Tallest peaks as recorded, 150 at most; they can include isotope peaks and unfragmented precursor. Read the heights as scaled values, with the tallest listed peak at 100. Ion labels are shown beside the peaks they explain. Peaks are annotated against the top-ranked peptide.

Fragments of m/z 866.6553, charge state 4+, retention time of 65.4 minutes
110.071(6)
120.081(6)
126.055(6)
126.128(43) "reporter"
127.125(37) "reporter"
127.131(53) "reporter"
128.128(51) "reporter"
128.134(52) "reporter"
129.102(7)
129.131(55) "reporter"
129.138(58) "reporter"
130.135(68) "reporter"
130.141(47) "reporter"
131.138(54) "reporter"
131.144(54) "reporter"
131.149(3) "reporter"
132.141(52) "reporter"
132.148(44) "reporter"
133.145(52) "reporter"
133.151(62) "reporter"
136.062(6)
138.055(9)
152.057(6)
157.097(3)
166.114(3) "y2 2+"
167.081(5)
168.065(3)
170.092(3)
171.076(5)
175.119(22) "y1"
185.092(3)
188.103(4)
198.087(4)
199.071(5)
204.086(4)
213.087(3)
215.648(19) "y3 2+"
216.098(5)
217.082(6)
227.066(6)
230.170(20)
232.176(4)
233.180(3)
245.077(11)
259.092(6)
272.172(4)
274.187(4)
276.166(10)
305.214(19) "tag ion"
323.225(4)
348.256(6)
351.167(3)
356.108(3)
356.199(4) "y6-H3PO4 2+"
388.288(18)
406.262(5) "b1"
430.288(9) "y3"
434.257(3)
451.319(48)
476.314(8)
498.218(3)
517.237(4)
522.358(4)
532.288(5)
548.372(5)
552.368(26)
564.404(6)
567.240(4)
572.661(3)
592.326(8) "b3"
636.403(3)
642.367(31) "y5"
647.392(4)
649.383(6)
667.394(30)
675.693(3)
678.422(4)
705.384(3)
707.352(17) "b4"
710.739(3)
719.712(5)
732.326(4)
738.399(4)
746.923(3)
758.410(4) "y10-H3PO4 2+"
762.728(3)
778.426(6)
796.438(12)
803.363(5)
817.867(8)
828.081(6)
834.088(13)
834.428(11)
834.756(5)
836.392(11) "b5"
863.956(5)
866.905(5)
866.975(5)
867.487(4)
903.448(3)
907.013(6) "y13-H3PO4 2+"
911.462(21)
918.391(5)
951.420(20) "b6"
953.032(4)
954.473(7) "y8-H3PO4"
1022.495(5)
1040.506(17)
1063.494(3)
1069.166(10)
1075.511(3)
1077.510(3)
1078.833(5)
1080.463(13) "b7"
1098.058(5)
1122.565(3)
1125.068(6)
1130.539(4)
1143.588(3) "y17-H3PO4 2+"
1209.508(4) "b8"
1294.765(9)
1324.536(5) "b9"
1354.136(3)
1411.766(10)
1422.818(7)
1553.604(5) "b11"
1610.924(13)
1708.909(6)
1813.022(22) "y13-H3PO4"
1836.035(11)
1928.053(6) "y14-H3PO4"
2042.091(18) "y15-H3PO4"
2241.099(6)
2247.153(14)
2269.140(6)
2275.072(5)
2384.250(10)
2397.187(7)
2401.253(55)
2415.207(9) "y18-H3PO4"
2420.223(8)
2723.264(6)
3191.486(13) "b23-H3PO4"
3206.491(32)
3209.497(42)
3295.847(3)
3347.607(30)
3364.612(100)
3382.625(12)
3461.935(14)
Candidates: {"[TMTpro]-TGEDEDEEDNDALLK[TMTpro]ENES[Phospho]PDVRR": "confident, 99%"}
PTMs: a TMTpro tag on the N-terminus, a TMTpro tag on K15 and phosphorylation on S19; Monoisotopic mass: 3462.5921 Da; Explained intensity: 52%; Backbone bonds with an ion: 13 of 23; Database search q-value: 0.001; Protein: THO complex subunit 1 (Thoc1, A0ABK0LAE4); Location: 560-583; Protein's organism: Rattus norvegicus; Precursor neutral mass: 3462.592 Da; Order not fixed by the main ion series: G2-E3, N10-D11, A12-S19, P20-D21

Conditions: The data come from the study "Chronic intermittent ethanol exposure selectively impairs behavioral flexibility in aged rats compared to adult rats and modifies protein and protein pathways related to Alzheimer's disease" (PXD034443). Organism: Rattus norvegicus. Sample details: material: hippocampus; time: aged (70 weeks old at start); extract: phosphopeptide enrichment; tmt mix: ethanol gavage and water gavage rats; fraction: 11. enzyme=trypsin. The spectra were recorded on Q Exactive HF.